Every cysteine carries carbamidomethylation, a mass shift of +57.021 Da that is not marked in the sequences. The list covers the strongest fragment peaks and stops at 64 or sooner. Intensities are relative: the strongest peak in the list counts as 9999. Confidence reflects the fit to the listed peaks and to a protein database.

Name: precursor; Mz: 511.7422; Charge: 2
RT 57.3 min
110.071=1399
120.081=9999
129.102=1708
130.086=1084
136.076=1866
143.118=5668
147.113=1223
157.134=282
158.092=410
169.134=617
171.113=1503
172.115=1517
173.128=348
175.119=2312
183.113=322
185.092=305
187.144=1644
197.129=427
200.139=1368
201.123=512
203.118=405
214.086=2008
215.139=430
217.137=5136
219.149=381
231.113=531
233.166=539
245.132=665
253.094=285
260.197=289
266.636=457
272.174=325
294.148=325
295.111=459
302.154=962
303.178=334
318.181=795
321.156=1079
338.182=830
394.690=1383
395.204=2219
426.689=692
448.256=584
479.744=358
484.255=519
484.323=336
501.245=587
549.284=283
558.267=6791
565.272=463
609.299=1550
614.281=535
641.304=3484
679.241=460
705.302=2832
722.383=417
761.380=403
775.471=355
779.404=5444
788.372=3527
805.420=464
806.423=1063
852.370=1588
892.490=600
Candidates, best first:
* GLFM[+15.9949]GYYR, very strong
Chemical formula: C48H67N11O12S | Calculated monoisotopic mass: 1021.4691 Da | Share of listed intensity explained: 53% | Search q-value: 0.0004 | Taxon: Dehalobacter restrictus | Neutral mass: 1021.470 Da
Fragment assignments: 175.12 -> y1; 338.18 -> y2; 501.25 -> y3; 558.27 -> y4; 705.30 -> y5; 852.37 -> y6; 426.69 -> y6^2; 171.11 -> b2; 318.18 -> b3; 158.09 -> y1-NH3; 321.16 -> y2-NH3; 641.30 -> y5-CH4SO; 788.37 -> y6-CH4SO; 394.69 -> y6-CH4SO^2; 143.12 -> a2; 479.74 -> parent-CH4SO^2; 295.11 -> internal FM[+15.9949]; 120.08 -> immonium F; 136.08 -> immonium Y

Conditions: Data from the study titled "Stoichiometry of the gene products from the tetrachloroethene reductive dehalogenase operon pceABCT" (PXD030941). The sample derives from Dehalobacter restrictus. The protease used was trypsin. Which instrument and fragmentation? Orbitrap Exploris 480 and HCD.